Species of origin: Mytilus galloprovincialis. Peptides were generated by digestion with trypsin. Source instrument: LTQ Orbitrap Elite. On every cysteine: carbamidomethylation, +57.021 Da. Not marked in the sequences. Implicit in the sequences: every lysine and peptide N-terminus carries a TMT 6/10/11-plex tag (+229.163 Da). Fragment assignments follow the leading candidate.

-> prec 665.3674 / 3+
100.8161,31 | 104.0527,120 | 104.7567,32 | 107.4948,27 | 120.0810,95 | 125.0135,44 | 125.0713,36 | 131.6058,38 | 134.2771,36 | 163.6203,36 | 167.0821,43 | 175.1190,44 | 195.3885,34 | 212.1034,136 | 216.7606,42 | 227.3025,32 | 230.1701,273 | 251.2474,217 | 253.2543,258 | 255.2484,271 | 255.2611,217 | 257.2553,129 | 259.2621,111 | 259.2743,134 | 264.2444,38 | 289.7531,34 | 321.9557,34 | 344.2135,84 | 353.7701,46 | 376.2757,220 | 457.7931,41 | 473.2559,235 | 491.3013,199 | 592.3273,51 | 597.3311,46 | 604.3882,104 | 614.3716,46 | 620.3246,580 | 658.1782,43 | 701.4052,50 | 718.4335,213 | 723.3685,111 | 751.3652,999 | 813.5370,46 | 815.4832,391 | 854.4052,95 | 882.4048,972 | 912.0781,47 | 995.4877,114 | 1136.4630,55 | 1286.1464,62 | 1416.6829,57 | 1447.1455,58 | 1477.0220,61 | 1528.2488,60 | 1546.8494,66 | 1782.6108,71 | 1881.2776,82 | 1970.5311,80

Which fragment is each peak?
376.28 y1
491.30 y2
604.39 y3
718.43 y4
815.48 y5
344.21 b1
473.26 b2
620.32 b3
751.37 b4
882.40 b5
995.49 b6
701.41 y4-NH3
592.33 a3
723.37 a4
854.41 a5
212.10 internal PN
104.05 imm(M)
120.08 imm(F)
230.17 whole tag

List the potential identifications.
NEFMMIALPNLDK
Probability: 0.99

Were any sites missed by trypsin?
Zero.

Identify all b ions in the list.
b1, b2, b3, b4, b5 and b6.

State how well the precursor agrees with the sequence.
With a calculated m/z of 665.3667, the error comes to +1.1 ppm.